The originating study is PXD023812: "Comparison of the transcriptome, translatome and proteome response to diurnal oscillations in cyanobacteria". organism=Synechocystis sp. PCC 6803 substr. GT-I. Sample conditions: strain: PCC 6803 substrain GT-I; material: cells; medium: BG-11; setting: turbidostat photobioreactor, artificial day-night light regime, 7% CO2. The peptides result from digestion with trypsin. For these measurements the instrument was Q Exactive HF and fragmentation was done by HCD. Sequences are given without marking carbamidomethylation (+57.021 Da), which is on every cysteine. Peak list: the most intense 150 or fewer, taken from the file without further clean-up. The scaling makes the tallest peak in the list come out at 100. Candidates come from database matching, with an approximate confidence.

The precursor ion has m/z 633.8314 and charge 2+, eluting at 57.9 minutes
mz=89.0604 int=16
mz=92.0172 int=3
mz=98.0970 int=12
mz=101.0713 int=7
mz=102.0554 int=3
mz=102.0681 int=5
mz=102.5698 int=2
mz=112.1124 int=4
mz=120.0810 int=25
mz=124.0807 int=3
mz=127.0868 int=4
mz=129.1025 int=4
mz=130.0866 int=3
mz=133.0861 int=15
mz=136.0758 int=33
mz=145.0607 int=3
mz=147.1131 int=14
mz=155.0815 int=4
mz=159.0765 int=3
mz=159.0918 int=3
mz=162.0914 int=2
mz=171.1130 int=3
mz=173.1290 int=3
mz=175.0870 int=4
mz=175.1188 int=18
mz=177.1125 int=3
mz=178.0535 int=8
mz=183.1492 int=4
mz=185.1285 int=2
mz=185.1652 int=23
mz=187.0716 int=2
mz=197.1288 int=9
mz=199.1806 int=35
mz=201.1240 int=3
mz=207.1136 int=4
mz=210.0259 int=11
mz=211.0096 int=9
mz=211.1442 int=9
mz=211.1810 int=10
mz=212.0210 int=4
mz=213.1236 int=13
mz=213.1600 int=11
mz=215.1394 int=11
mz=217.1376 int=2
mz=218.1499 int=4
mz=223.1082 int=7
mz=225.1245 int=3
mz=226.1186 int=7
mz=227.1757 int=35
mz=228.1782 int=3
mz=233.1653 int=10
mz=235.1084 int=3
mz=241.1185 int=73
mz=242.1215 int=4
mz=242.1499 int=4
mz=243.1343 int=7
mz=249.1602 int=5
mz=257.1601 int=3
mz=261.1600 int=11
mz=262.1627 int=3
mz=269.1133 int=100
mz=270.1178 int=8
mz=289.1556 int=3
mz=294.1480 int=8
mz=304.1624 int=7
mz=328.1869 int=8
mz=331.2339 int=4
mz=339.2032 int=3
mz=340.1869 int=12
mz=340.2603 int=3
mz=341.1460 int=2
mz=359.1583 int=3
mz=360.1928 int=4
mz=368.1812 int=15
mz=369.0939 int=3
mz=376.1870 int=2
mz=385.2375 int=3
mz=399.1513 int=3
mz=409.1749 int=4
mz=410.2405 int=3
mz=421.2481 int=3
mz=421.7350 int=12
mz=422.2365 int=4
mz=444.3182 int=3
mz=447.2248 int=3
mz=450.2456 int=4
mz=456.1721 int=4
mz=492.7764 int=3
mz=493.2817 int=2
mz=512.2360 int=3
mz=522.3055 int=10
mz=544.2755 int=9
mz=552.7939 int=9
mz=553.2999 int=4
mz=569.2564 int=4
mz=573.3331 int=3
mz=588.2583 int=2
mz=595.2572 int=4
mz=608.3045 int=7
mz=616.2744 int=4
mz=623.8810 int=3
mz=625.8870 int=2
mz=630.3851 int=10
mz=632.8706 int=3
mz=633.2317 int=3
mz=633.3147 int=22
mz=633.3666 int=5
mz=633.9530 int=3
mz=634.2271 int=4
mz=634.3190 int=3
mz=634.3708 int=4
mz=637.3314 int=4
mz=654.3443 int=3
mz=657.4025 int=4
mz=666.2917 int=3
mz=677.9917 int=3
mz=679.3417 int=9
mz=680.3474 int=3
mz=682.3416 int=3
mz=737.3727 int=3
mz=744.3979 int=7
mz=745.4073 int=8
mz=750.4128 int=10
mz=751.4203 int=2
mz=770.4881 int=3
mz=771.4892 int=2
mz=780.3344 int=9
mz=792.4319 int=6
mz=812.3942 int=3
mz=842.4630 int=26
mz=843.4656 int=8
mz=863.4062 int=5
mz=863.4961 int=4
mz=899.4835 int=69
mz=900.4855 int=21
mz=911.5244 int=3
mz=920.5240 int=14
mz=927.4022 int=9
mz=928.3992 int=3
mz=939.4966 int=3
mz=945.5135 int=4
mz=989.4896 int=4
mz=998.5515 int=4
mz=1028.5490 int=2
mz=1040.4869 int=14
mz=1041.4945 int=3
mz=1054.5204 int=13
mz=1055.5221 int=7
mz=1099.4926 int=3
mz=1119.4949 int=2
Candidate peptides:
* LLLFNAWDM(ox)K [99%]
PTMs: oxidation on M9
Theoretical neutral mass: 1265.6478 Da
Bond coverage: 8 of 9
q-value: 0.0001
Protein: Probable adenylyltransferase/sulfurtransferase MoeZ (moeB, P74344)
Precursor neutral mass: 1265.648 Da
Fragment ions: 120.0810 imm(F) | 129.1025 y1-H2O | 130.0866 y1-NH3 | 147.1131 y1 | 159.0918 imm(W) | 199.1806 a2 | 227.1757 b2 | 228.1782 b2 iso1 | 294.1480 y2 | 340.2603 b3 | 409.1749 y3 | 512.2360 y8-NH3++ | 595.2572 y4 | 666.2917 y5 | 780.3344 y6 | 863.4062 y7-CH4SO | 927.4022 y7 | 928.3992 y7 iso1 | 1040.4869 y8 | 1041.4945 y8 iso1